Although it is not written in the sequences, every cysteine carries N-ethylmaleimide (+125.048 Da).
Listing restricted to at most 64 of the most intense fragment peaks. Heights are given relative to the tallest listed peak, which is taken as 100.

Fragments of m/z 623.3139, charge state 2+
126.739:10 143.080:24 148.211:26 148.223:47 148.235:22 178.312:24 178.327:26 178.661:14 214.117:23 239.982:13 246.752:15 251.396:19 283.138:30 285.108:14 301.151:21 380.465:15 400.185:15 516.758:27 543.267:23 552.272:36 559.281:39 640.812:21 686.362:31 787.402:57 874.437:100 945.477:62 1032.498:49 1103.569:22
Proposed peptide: AAASASTSSSIHR
Conf.: 99%
Modifications: none
Mass error: +1.9 ppm
Cleavages seen: 6 of 12
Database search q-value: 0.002
Neutral mass: 1244.613 Da
Residues whose order the peaks leave open: S8-R13
Fragment annotation:
126.739 10 ?
143.080 24 b2
148.211 26 ?
148.223 47 ?
148.235 22 ?
178.312 24 ?
178.327 26 ?
178.661 14 ?
214.117 23 b3
239.982 13 ?
246.752 15 ?
251.396 19 ?
283.138 30 b4-H2O
285.108 14 ?
301.151 21 b4
380.465 15 ?
400.185 15 ?
516.758 27 y10²⁺
543.267 23 y11-H2O²⁺
552.272 36 y11²⁺
559.281 39 ?
640.812 21 ?
686.362 31 y6
787.402 57 y7
874.437 100 y8
945.477 62 y9
1032.498 49 y10
1103.569 22 ?

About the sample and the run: The study's record names Yarrowia lipolytica and Rhodotorula toruloides. Sample details: strain: IFO0880; material: cells; method: label-free data-dependent acquisition, Orbitrap Fusion Lumos. Enzyme: trypsin. Fragmentation = HCD.